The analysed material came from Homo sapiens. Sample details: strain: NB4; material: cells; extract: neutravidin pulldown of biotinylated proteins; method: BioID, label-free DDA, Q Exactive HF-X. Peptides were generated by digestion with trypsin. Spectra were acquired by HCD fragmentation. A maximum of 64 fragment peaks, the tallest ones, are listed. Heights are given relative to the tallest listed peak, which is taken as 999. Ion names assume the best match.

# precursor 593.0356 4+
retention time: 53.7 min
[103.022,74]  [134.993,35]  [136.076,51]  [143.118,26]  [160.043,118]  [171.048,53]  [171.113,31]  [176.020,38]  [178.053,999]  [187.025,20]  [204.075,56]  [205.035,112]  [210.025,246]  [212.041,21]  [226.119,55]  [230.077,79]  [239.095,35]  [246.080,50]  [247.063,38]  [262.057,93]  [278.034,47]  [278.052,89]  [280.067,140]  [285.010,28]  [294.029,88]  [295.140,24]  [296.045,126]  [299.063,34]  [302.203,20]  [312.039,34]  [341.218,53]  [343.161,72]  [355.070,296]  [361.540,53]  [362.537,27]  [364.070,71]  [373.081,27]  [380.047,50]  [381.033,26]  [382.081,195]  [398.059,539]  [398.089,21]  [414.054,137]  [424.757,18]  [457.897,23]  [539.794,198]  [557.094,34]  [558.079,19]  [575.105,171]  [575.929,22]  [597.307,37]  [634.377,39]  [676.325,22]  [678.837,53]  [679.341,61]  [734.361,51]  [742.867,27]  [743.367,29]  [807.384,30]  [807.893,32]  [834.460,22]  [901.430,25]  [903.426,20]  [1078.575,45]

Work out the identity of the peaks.
136.076 imm(Y) | 171.113 y(3) 2+ | 230.077 b(2) | 341.218 y(3) | 343.161 b(3) | 539.794 y(9) 2+ | 597.307 y(10) 2+ | 634.377 y(5) | 676.325 y(17) 3+ | 678.837 y(11) 2+ | 679.341 y(11) 2+ 13C | 734.361 y(12)-NH3 2+ | 742.867 y(12) 2+ | 743.367 y(12) 2+ 13C | 807.384 y(13) 2+ | 807.893 y(13) 2+ 13C | 834.460 y(7) | 901.430 y(15) 2+ | 1078.575 y(9)

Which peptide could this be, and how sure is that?
NDIPQSTEQYDPFAEHRPPK 0.99